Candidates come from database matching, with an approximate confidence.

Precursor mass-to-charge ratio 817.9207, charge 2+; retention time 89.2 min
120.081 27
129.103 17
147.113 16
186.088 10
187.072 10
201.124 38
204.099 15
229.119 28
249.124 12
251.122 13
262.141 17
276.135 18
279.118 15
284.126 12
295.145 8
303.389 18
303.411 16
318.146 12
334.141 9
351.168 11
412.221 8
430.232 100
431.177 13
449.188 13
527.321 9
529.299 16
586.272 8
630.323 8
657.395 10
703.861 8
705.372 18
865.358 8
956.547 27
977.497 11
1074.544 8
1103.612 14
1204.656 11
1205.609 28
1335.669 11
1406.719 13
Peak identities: 147.113 = y1 +K, 262.141 = y2 +D, 430.232 = y4 +PA, 529.299 = y5 +V, 657.395 = y6 +K, 956.547 = y9 +GEL, 1103.612 = y10 +F, 1204.656 = y11 +T, 1406.719 = y13 +SD, 703.861 = y13++, 229.119 = b2 +VE, 431.177 = b4 +SD, 865.358 = b8, 1205.609 = b11 +LKV, 129.103 = y1-H2O, 412.221 = y4-H2O, 201.124 = a2, 187.072 = GE internal, 249.124 = TF internal, 284.126 = PAD internal, 334.141 = FGE internal, 120.081 = F immonium
Assignment: VESDTFGELKVPADK
Reliability: 0.99
PTMs: none | Elemental formula: C72H115N17O26 | Backbone bonds with an ion: 10 of 14 | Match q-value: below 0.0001 | From protein: fumarate hydratase (Fum1, Q8SXM1) | Taxon: Drosophila melanogaster | Observed mass: 1633.827 Da

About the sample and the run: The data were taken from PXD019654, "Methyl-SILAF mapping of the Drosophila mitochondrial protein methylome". The sample analysed here came from Drosophila melanogaster. Proteolysis: trypsin. For these spectra the fragmentation method was HCD.